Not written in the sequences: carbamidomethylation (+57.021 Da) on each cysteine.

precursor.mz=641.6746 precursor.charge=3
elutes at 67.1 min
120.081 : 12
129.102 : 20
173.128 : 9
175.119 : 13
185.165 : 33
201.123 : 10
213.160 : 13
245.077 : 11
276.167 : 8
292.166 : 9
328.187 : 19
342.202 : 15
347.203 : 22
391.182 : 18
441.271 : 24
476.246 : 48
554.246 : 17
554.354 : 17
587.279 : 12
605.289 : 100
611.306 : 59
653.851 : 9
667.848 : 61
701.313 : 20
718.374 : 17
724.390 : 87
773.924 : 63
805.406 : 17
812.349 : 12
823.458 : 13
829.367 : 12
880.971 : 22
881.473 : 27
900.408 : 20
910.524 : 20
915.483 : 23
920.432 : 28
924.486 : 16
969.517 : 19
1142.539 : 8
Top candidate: VIDLIVQELAQFYKED, 99%
Formula: C89H139N19O28 | Theoretical neutral mass: 1922.0037 Da | Mass error: -0.9 ppm | Backbone bonds with an ion: 11 of 15 | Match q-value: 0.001 | Source protein: Condensin complex subunit capg-1 (capg-1, G5EFJ4) | Taxon: Caenorhabditis elegans | Observed mass: 1922.002 Da | Peptide ends: one end was not made by the enzyme
Labelled peaks:
391.182 → y3
554.246 → y4
701.313 → y5
829.367 → y6
900.408 → y7
1142.539 → y9
213.160 → b2
328.187 → b3
441.271 → b4
554.354 → b5
910.524 → b8
245.077 → y2-H2O
812.349 → y6-NH3
185.165 → a2
342.202 → internal IDL
120.081 → Imm-F

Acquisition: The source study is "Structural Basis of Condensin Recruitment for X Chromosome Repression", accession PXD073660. Taxonomy: Caenorhabditis elegans. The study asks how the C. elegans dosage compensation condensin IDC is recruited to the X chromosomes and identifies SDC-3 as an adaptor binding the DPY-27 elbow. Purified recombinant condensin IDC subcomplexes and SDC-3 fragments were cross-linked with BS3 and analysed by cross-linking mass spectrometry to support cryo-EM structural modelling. Conditions of this sample: treatment: BS3 cross-linking; dose: 0.5 mM BS3; extract: in-gel trypsin digest of cross-linked bands. The digesting enzyme was trypsin. Instrument of acquisition: Orbitrap Ascend.